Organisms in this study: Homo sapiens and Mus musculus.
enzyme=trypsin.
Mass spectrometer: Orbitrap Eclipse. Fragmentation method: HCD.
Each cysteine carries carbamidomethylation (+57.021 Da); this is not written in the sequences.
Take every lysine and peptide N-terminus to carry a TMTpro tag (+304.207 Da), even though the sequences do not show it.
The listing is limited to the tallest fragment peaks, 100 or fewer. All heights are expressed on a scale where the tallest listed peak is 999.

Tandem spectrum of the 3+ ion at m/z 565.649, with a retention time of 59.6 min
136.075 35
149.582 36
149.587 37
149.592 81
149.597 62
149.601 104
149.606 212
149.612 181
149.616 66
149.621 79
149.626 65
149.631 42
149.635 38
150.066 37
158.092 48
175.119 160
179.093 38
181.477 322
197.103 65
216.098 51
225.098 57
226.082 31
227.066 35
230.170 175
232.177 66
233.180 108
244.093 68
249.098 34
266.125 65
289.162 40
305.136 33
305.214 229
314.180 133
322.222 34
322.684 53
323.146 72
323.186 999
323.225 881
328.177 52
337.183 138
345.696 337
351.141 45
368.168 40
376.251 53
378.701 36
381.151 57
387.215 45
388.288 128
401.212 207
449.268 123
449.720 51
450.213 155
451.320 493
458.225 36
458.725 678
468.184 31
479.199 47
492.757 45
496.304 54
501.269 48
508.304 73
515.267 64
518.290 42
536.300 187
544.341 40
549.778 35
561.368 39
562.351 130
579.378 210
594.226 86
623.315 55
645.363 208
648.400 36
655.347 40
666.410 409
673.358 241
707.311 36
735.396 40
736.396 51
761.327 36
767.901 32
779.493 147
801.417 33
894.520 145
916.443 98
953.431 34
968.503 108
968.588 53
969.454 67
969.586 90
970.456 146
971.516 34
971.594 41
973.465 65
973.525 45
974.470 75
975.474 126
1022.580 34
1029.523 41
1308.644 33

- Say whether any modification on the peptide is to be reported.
  No, none.

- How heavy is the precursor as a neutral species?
  1693.925 Da, the result of (m/z minus 1.00728) times 3.

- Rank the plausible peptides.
  GSSHQDLSQK 99%

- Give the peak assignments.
  458.725 -> b6++, 451.320 -> y1+, 666.410 -> y3+, 673.358 -> b4+, 305.214 -> whole tag, 579.378 -> y2+, 645.363 -> a4+, 401.212 -> b5++, 536.300 -> b3+, 450.213 -> b6-NH3++, 779.493 -> y4+, 894.520 -> y5+, 337.183 -> b4++, 562.351 -> y2-NH3+, 449.268 -> b2+, 916.443 -> b6+, 508.304 -> a3+, 515.267 -> b7++, 381.151 -> int. HQD, 328.177 -> b4-H2O++, 449.720 -> b6-H2O++, 387.215 -> y7+++, 518.290 -> b3-H2O+, 1029.523 -> b7+, 655.347 -> b4-H2O+, 561.368 -> y2-H2O+, 648.400 -> y3-H2O+, 549.778 -> b8-H2O++, 1022.580 -> y6+, 801.417 -> b5+, 468.184 -> int. SHQD